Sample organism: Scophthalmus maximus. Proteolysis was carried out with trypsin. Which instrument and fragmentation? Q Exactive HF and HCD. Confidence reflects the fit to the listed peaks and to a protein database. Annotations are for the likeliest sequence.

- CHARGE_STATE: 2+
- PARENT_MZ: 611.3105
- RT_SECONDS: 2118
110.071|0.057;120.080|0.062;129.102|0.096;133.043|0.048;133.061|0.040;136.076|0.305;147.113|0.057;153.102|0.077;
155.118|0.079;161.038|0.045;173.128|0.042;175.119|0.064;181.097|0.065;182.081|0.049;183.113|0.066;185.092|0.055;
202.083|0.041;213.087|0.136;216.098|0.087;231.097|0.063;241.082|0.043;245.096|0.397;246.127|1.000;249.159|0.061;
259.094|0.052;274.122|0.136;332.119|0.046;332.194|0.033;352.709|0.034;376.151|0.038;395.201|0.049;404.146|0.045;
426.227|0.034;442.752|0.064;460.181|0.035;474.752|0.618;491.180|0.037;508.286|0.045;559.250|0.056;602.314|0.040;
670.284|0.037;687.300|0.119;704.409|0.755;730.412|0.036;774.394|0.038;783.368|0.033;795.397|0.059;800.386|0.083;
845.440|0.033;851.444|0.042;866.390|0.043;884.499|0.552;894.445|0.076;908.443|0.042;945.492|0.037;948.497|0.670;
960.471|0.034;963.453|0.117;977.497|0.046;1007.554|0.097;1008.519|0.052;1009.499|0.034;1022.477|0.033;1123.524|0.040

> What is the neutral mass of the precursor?
By the relation M = (m/z − 1.00728) × 2, M is 1220.606 Da.

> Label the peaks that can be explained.
175.119 (y1 +R), 395.201 (y3 +GY), 508.286 (y4 +I), 704.409 (y6 +PV), 352.709 (y6²⁺), 851.444 (y7 +M[Oxidation]), 426.227 (y7²⁺), 948.497 (y8 +P), 474.752 (y8²⁺), 274.122 (b2 +C[Carbamidomethyl]I), 884.499 (y8-CH4SO), 442.752 (y8-CH4SO²⁺), 133.043 (a1), 246.127 (a2), 245.096 (internal PM[Oxidation]), 136.076 (imm Y)

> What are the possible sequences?
C[Carbamidomethyl]IPM[Oxidation]PVIGYR, confident, 99%

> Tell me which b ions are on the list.
b2.

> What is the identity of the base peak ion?
m/z 246.127 is identified as a2, representing the first 2 residues (CI), charge 1+, minus CO.